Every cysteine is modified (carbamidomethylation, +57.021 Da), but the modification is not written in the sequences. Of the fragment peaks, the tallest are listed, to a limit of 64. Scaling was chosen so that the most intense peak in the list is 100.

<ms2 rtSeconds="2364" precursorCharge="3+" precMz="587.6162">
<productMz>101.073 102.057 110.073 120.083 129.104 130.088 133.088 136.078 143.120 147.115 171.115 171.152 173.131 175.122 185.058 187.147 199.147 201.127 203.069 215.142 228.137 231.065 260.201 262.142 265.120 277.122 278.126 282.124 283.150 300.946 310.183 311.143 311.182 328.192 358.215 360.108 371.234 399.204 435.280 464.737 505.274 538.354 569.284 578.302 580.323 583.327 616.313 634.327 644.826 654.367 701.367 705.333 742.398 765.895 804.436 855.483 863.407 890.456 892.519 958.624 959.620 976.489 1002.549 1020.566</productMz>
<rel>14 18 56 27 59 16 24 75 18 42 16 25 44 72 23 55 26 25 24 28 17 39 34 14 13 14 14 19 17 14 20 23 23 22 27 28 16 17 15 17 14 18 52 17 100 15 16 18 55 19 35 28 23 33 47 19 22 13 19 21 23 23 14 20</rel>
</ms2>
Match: DDEIYRDEAAALHDK, 99%
Precursor error: +14.4 ppm
Explained intensity: 31%
Bond coverage: 8 of 14
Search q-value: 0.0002
Source protein: Iron-sulfur oxidase component (lutA, A0A1D2K8Z4)
Location: 92-106
Species: Brochothrix thermosphacta
Measured neutral mass: 1759.827 Da
Peaks accounted for: 147.115 y1+; 262.142 y2+; 399.204 y3+; 583.327 y5+; 654.367 y6+; 644.826 y11++; 701.367 y12++; 765.895 y13++; 231.065 b2+; 360.108 b3+; 129.104 y1-H2O+; 130.088 y1-NH3+; 203.069 a2+; 102.057 imm E; 110.073 imm H; 136.078 imm Y

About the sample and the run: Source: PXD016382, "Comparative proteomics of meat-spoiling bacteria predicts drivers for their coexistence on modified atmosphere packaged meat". Protein cleavage by trypsin. For these measurements the instrument was Q Exactive HF-X and fragmentation was done by HCD.